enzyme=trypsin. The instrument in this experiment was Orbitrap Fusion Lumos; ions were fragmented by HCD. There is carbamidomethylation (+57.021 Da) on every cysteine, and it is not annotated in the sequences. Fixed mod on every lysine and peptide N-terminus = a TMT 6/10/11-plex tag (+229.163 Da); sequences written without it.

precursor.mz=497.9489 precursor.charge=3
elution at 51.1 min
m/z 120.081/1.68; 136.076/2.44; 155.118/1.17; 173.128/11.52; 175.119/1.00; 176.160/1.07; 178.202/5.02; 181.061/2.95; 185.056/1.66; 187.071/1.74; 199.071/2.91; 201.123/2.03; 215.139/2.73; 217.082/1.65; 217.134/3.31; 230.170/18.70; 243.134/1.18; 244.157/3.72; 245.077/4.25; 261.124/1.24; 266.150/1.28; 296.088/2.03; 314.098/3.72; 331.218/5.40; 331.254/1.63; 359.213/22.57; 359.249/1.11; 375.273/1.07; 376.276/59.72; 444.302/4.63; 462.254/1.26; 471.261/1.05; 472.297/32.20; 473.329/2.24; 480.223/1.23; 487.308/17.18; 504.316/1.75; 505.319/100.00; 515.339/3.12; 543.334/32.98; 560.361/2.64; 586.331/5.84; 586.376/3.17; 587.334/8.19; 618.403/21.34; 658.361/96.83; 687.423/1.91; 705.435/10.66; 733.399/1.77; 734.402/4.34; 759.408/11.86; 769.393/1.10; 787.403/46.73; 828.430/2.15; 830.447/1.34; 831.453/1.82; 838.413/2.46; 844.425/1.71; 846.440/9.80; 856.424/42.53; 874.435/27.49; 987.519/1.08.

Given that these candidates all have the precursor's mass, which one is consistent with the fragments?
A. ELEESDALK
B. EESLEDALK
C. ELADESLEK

Choose C, ELADESLEK. Matching b and y ions: 3 for A, 2 for B and 11 for C.

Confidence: 0.99
Annotated peaks: 505.319 y2, 658.361 b4, 376.276 y1, 787.403 b5, 856.424 b6-18, 543.334 b3, 472.297 b2, 874.435 b6, 359.213 b1, 618.403 y3, 230.170 whole tag, 487.308 y2-18, 759.408 a5, 173.128 internal SL-28, 705.435 y4, 846.440 a6, 331.218 a1, 444.302 a2, 245.077 internal DE, 244.157 y2-18^2+, 515.339 a3, 199.071 internal ES-18, 215.139 internal LE-28, 201.123 internal SL, 687.423 y4-18, 187.071 internal AD, 217.082 internal ES, 243.134 internal LE, 359.249 y1-17, 769.393 b5-18, 987.519 b7